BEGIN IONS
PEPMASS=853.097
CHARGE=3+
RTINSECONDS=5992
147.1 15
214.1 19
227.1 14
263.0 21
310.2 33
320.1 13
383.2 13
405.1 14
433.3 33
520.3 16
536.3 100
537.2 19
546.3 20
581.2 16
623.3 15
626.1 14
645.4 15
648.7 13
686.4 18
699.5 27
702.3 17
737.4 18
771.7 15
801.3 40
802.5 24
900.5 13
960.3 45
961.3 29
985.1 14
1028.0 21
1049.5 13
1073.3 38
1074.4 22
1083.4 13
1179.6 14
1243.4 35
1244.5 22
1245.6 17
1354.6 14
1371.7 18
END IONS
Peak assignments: 147.1 (y(1) +K); 310.2 (y(2) +Y); 536.3 (y(4) +PE); 699.5 (y(5) +Y); 960.3 (y(7) +M[Oxidation]N); 1073.3 (y(8) +L); 1243.4 (y(10) +GL); 737.4 (y(12)^2 +TQ); 263.0 (b(2) +M[Oxidation]D); 320.1 (b(3) +G); 433.3 (b(4) +L); 546.3 (b(5) +L); 645.4 (b(6) +V); 702.3 (b(7) +G); 801.3 (b(8) +V); 900.5 (b(9) +V); 405.1 (a(4)); 686.4 (y(11)^2 or b(14)^2); 1354.6 (y(11)-17 or b(14)-17); 1371.7 (y(11) or b(14)); 537.2 (y(4) 13C); 961.3 (y(7) 13C); 1074.4 (y(8) 13C); 1244.5 (y(10) 13C)
Call: M[Oxidation]DGLLVGVVANTQGLLM[Oxidation]NYPEYK
Estimated confidence: 99%
PTMs: oxidation on M1 and oxidation on M17; Chemical formula: C113H181N27O36S2; Matched intensity: 72%; Backbone bonds with an ion: 16 of 22; From protein: Glutaconyl-CoA decarboxylase subunit alpha (gcdA, D6GTN3); Position in protein: 354-376; Taxon: Filifactor alocis; Order taken from the database: M1-D2, A10-N11, T12-Q13, G14-L15, M17-N18, P20-E21

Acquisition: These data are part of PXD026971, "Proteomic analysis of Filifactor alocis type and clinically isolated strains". Source organism: Filifactor alocis. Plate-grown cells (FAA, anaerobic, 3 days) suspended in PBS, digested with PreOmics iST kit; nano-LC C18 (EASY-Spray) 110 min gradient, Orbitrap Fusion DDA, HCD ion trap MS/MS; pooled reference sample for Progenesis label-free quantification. Sample conditions: material: cells; medium: fastidious anaerobe agar; time: 3 days; extract: tryptic digest (PreOmics iST). The protein sample was treated with trypsin for digestion. Instrument = Orbitrap Fusion; fragmentation = HCD. Expect fragment mass errors of up to 0.5 m/z.